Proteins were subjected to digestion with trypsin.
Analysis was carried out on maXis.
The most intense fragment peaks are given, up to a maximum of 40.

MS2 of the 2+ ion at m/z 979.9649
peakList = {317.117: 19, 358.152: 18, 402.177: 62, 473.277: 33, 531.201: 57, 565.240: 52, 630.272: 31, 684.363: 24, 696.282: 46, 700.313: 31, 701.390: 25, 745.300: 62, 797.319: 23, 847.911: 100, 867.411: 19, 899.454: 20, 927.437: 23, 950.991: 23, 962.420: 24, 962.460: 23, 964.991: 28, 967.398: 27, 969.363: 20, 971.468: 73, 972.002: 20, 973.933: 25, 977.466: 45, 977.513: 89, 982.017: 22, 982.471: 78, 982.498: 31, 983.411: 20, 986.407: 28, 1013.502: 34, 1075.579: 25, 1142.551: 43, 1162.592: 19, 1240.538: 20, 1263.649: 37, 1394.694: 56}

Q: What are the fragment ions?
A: 473.277 is y4, 701.390 is y6, 1075.579 is y10, 1162.592 is y11, 1263.649 is y12, 1394.694 is y13, 847.911 is y15^2+, 402.177 is b3, 565.240 is b4, 696.282 is b5, 797.319 is b6, 684.363 is y6-NH3, 1240.538 is b11-H2O, 971.468 is precursor-NH3^2+

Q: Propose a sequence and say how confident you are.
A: YTHYMTSSTSVDLNLAR (near certain, 99%)

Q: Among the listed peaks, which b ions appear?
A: b3, b4, b5 and b6.